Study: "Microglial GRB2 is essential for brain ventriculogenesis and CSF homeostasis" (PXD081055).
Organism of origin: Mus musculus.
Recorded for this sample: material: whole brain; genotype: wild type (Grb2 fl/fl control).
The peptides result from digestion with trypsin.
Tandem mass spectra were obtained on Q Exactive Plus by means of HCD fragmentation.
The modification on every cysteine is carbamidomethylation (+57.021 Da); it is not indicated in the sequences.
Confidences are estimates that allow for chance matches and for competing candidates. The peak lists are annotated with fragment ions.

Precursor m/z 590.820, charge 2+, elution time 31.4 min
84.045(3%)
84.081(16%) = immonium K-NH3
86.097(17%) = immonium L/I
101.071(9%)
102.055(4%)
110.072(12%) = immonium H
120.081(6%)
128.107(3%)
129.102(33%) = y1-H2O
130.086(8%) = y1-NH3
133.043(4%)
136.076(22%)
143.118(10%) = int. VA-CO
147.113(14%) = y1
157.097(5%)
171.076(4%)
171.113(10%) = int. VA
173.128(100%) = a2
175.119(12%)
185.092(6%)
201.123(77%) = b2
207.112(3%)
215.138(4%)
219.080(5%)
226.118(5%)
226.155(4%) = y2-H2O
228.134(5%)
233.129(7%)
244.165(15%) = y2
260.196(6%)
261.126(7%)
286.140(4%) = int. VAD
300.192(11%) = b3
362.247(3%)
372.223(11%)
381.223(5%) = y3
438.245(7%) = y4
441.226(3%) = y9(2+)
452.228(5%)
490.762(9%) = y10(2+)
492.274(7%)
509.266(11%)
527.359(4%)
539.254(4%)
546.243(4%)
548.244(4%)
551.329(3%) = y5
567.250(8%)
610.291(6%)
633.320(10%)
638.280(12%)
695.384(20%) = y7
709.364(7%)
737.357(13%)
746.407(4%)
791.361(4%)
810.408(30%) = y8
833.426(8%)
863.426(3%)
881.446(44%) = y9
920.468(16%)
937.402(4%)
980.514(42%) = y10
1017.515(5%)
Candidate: TVVADGSLGHPK (prob. 99%)
Modifications: none | Molecular formula: C51H85N15O17 | Theoretical neutral mass: 1179.6248 Da | Bonds covered: 9 of 11 | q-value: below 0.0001 | Neutral mass: 1179.625 Da | Order taken from the database: T1-V2, G6-S7
Another precursor seems to contribute: YPSSISSSPQK [z=2] - y3 372.223, y6 633.320, y7 746.407, y9 920.468, y10 1017.515